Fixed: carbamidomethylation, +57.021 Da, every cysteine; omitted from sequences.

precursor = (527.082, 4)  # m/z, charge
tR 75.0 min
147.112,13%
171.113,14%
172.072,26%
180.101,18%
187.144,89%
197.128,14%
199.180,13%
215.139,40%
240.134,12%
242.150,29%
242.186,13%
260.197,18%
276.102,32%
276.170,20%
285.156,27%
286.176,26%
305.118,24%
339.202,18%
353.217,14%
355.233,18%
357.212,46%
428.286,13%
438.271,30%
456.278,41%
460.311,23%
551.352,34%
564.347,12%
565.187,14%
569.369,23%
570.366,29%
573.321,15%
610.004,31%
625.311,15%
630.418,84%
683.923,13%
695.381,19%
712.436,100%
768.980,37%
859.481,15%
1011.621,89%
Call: TLAAVLLGNIKPNAVGLSLIK (secure)
Formula: C97H173N25O26; Calculated mass: 2104.2984 Da; Explained intensity: 78%; Cleavages seen: 14 of 20; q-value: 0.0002; From protein: Glycerol-3-phosphate dehydrogenase [NAD(+)] (PSYICH_LOCUS12069, A0A9P0GG49); Observed mass: 2104.299 Da
Fragment annotation: y1 (147.112); y2 (260.197); y3^2+ (187.144); y4 (460.311); y6 (630.418); y10 (1011.621); y11^2+ (570.366); y13^2+ (683.923); y14^2+ (712.436); y15^2+ (768.980); b2 (215.139); b3 (286.176); b4 (357.212); b5 (456.278); b6 (569.369); y2-H2O (242.186); b2-H2O (197.128); b4-H2O (339.202); b5-H2O (438.271); b6-H2O (551.352); a5 (428.286); internal AV (171.113); internal GN (172.072); internal AAV (242.150); internal LGN (285.156); internal LAAV (355.233)

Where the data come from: Species: Psylliodes chrysocephalus. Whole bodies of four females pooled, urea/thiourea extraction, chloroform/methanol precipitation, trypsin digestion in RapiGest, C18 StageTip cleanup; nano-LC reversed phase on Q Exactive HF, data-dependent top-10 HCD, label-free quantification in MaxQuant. Recorded for this sample: material: whole body, adult females (pool of 4). The digest was prepared with trypsin. Fragmentation by HCD.